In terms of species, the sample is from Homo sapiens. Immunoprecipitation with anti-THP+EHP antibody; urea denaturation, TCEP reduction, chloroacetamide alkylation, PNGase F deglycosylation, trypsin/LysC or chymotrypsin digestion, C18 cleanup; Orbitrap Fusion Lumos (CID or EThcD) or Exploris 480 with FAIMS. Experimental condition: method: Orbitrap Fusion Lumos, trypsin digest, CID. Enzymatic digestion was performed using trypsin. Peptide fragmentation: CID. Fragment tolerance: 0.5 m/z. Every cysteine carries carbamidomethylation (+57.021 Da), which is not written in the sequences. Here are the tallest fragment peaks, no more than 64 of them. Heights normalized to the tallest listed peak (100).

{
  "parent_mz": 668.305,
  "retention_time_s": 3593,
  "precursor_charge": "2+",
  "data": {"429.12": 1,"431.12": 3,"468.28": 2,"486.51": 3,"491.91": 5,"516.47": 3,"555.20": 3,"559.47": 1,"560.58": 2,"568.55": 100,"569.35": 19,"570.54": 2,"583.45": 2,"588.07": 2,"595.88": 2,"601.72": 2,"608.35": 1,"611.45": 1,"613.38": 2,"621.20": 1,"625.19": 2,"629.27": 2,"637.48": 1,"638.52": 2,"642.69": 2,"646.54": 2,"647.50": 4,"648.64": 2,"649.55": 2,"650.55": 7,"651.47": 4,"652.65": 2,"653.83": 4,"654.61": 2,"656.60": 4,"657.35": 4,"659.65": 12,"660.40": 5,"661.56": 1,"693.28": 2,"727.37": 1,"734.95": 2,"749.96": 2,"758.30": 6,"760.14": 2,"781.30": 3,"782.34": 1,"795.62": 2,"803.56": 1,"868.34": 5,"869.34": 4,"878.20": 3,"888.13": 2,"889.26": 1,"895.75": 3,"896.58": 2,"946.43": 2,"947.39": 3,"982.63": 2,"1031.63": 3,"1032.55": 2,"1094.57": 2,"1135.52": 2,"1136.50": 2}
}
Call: SLPGLSMCAEDR [25%]; another sequence or form [75%]
Observed mass: 1334.595 Da
Fragment matches: y10^2 (568.55) | prec-H2O^2 (659.65) | y7 (868.34) | b6 (555.20) | y6 (781.30) | y10 (1135.52) | b5 (468.28) | y10 M+1 (1136.50) | y6 M+1 (782.34)